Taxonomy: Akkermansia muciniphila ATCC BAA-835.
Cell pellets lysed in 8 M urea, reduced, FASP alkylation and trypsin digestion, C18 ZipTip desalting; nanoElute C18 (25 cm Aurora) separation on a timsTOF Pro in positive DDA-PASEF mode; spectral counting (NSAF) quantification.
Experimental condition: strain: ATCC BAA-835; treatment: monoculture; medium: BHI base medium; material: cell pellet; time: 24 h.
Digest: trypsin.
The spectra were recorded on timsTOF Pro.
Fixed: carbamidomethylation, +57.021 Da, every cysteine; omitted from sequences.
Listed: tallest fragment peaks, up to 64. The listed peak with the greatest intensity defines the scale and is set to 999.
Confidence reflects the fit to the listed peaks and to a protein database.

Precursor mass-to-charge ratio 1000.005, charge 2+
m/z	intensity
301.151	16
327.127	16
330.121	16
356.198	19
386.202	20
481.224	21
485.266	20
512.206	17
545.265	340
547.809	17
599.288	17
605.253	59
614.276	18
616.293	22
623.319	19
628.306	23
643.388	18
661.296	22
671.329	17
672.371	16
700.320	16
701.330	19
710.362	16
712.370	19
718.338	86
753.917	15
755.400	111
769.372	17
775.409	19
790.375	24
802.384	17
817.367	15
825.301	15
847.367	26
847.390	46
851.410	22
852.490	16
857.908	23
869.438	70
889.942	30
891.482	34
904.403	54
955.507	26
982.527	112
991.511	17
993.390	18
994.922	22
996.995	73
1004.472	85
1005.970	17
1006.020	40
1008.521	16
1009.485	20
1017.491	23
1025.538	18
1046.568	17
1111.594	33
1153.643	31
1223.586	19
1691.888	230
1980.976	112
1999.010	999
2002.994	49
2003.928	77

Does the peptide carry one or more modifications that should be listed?
No modification to report.

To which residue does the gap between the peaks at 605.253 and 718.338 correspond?
They sit 113.085 apart, and that matches leucine or isoleucine (L/I) (residue mass 113.084).

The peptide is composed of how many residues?
The peptide has 19 residues.

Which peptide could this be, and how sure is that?
GYSPAEIEGIINPIPESGR 99%

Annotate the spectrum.
545.265: y5
755.400: y7 +PI
869.438: y8 +N
982.527: y9 +I
1691.888: y16
605.253: b6
718.338: b7 +I
904.403: b9 +EG
1017.491: b10 +I
700.320: b7-H2O
1999.010: p

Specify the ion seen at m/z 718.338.
The peak at m/z 718.338 comes from b7, that is, the first 7 residues (GYSPAEI), charge 1+.